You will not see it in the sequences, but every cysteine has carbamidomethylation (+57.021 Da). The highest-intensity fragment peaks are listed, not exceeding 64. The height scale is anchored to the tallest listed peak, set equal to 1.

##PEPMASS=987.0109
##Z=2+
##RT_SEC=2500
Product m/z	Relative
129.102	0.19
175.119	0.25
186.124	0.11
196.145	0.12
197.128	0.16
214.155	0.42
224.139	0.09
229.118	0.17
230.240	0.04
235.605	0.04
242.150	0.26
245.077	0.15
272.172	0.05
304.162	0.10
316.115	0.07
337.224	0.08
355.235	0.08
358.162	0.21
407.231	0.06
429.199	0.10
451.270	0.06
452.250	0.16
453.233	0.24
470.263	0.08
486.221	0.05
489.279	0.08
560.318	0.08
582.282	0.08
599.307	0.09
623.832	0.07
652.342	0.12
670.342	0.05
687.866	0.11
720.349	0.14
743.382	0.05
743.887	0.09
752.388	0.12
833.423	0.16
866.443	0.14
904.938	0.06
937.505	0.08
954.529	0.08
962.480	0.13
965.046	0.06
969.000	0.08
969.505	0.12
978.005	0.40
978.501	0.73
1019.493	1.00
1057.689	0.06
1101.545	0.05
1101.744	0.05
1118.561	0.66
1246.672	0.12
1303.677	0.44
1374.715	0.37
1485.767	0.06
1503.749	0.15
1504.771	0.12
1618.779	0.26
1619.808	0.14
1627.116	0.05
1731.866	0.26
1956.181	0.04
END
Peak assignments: 175.119 y1+; 304.162 y2+; 489.279 y4+; 560.318 y5+; 720.349 y6+; 833.423 y7+; 962.480 y8+; 1019.493 y9+; 1118.561 y10+; 1246.672 y11+; 623.832 y11++; 1303.677 y12+; 652.342 y12++; 1374.715 y13+; 687.866 y13++; 1503.749 y14+; 752.388 y14++; 1618.779 y15+; 1731.866 y16+; 866.443 y16++; 242.150 b2+; 355.235 b3+; 470.263 b4+; 599.307 b5+; 670.342 b6+; 954.529 b9+; 1101.545 y10-NH3+; 1485.767 y14-H2O+; 743.382 y14-H2O++; 224.139 b2-H2O+; 337.224 b3-H2O+; 452.250 b4-H2O+; 453.233 b4-NH3+; 582.282 b5-NH3+; 937.505 b9-NH3+; 214.155 a2+; 978.005 p-H2O++; 978.501 p-NH3++; 186.124 GK internal; 229.118 LD internal; 245.077 DE internal; 316.115 DEA internal; 358.162 LDE internal; 429.199 LDEA internal
Possible peptides:
  QILDEAGKVGELCAGKER, 99%
Modifications: only the fixed ones; Monoisotopic mass: 1972.0048 Da; From protein: Vinculin (VCL, P18206); Protein positions: 301-318; Species: Homo sapiens; Neutral mass: 1972.007 Da; Order not fixed by the main ion series: Q1-I2, G15-K16

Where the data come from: The sample derives from Homo sapiens. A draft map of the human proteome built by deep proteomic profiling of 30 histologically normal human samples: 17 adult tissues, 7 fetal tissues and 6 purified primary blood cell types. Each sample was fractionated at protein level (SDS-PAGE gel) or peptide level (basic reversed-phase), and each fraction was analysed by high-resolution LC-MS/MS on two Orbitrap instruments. Sample details: clinical group: histologically normal; time: fetal; material: ovary; extract: basic reversed-phase peptide fractionation; method: basic reversed-phase fractionation, LTQ Orbitrap Elite; fraction: 04. Digested with trypsin. The technique used to fragment the peptides was HCD.